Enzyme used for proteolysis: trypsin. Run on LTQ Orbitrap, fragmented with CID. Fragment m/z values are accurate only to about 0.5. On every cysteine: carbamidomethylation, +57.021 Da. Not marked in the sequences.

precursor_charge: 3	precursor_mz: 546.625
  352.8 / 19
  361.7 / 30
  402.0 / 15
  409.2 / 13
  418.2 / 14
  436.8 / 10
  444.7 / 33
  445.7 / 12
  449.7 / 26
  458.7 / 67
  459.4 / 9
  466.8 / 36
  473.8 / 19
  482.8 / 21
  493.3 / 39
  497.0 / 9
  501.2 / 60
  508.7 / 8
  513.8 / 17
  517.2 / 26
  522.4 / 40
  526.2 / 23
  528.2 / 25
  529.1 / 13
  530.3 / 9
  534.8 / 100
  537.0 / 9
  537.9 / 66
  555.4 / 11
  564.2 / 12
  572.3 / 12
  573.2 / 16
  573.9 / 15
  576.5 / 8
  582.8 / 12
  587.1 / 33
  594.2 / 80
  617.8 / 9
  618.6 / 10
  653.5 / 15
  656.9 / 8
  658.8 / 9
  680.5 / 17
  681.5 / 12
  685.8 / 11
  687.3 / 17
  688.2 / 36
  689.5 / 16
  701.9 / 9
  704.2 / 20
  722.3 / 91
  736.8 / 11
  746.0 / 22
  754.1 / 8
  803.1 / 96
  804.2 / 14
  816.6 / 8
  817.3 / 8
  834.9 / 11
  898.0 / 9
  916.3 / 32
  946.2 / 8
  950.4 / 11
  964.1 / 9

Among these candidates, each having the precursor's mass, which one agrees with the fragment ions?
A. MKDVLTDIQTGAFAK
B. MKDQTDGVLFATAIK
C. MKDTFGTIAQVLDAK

A, MKDVLTDIQTGAFAK.

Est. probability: 0.99
Fragment matches:
* 803.1 = b7
* 722.3 = y7
* 594.2 = y6
* 458.7 = b8²⁺
* 522.4 = b9²⁺
* 493.3 = y5
* 688.2 = b6
* 587.1 = b5
* 916.3 = b8
* 361.7 = y7²⁺
* 526.2 = y10²⁺
* 573.2 = b10²⁺
* 402.0 = b7²⁺
* 418.2 = y8²⁺ or y4-H2O
* 804.2 = b7 isotope
* 582.8 = y11²⁺
* 950.4 = y9
* 817.3 = y8-H2O
* 754.1 = y14²⁺